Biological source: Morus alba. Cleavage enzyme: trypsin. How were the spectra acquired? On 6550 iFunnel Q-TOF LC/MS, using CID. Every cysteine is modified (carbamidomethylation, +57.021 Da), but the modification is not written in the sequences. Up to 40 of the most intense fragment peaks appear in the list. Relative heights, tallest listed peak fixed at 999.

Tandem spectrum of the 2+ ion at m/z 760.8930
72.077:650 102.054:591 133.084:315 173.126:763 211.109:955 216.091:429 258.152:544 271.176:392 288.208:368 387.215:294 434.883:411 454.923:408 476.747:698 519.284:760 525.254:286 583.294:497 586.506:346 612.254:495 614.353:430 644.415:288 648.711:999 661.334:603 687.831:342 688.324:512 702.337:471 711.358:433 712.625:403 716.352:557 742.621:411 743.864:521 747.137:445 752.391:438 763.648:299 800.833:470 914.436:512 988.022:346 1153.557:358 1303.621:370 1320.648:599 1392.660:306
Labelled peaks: [(1320.648, "y(11)"), (711.358, "y(12)^2+"), (687.831, "b(12)^2+"), (1303.621, "y(11)-NH3"), (173.126, "a(2)"), (752.391, "precursor-NH3^2+"), (102.054, "imm(E)")]
Likeliest peptide: VTNSEDKTELKEK (90%)
Calculated monoisotopic mass: 1519.7730 Da; Precursor error: -1.0 ppm; Matched intensity: 18%; Bond coverage: 3 of 12; Stretches of unproven order: N3-E12